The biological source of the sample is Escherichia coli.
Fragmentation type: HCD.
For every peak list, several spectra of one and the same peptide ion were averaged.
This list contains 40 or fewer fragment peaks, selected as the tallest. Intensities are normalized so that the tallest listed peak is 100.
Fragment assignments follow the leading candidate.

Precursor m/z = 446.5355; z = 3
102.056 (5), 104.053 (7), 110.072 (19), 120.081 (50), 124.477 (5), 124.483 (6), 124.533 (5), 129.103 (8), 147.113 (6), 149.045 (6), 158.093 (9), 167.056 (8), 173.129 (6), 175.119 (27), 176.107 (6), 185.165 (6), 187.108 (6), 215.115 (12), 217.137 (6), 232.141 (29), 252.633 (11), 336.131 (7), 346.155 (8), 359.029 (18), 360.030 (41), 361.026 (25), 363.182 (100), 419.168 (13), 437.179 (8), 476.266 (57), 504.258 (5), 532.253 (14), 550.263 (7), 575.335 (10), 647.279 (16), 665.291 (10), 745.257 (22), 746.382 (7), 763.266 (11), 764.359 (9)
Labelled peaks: 175.119 y1 | 232.141 y2 | 363.182 y3 | 476.266 y4 | 575.335 y5 | 763.266 b6 | 158.093 y1-NH3 | 215.115 y2-NH3 | 346.155 y3-NH3 | 336.131 b3-H2O | 437.179 b4-H3PO4 | 550.263 b5-H3PO4 | 665.291 b6-H3PO4 | 745.257 b6-H2O | 764.359 b7-H3PO4 | 102.056 a1 | 104.053 immonium M | 110.072 immonium H
Call: ESHT[Phospho]IDVLMGR
Estimated confidence: toss-up, 50%
Lower-ranked matches: ES[Phospho]HTIDVLMGR (toss-up, 45%)
The fragments leave the site open.
Protein match: Transcriptional regulatory protein PhoP (phoP, P23836)
Protein positions: 186-196
Organism: Escherichia coli